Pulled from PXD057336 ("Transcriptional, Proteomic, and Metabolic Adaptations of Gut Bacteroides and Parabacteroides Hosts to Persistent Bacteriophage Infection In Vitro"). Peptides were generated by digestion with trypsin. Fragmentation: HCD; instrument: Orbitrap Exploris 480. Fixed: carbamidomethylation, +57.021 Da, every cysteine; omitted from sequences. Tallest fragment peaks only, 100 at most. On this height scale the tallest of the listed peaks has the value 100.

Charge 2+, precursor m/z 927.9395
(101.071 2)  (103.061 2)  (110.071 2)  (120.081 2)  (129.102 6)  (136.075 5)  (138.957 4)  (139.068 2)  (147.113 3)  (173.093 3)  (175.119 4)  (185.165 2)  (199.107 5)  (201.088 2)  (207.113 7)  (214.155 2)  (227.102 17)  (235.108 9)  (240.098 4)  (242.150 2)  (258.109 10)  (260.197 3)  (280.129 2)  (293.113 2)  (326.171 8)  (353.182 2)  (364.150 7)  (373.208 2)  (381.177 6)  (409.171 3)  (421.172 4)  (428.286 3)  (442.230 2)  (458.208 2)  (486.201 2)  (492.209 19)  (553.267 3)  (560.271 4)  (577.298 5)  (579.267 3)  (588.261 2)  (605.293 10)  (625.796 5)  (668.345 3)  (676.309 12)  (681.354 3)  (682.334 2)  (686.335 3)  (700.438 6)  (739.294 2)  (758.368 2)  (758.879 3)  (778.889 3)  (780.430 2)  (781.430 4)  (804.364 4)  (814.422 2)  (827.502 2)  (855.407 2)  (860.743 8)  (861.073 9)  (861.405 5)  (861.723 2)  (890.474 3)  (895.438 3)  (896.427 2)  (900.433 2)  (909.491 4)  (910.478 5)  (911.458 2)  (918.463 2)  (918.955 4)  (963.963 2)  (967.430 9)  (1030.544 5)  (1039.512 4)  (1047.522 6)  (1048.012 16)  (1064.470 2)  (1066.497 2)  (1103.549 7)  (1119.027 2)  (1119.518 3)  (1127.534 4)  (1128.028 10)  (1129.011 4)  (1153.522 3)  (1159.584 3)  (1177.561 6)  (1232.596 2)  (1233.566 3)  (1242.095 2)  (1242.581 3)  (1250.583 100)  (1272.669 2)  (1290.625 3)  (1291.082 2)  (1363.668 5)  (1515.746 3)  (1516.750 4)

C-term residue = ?
R = arginine.

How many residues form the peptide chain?
16 residues long.

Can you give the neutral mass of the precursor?
The value is 1853.864 Da, the product of (m/z − 1.00728) and 2.

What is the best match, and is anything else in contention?
1. AYEQIPSVYQPGMTDR (99%)

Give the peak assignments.
175.119  y1
676.309  y6
804.364  y7
967.430  y8
1066.497  y9
1153.522  y10
1250.583  y11
625.796  y11++
1363.668  y12
682.334  y12++
235.108  b2
364.150  b3
492.209  b4
605.293  b5
1233.566  y11-NH3
588.261  b5-NH3
207.113  a2
577.298  a5
214.155  int. QI-CO
240.098  int. EQ-H2O
242.150  int. QI
258.109  int. EQ
293.113  int. YE
421.172  int. YEQ
101.071  immonium Q
136.075  immonium Y

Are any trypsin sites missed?
There are none.

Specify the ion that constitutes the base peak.
At m/z 1250.583: y11, corresponding to the last 11 residues (PSVYQPGMTDR), charge 1+.

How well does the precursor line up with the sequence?
We calculate m/z 927.9382, so the error is +1.4 ppm.

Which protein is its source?
Aminopeptidase P family protein (DWX27_17520, A0AAQ0LL58, Bacteroides intestinalis), residues 148 to 163; it is shared, with other genes numbering 4.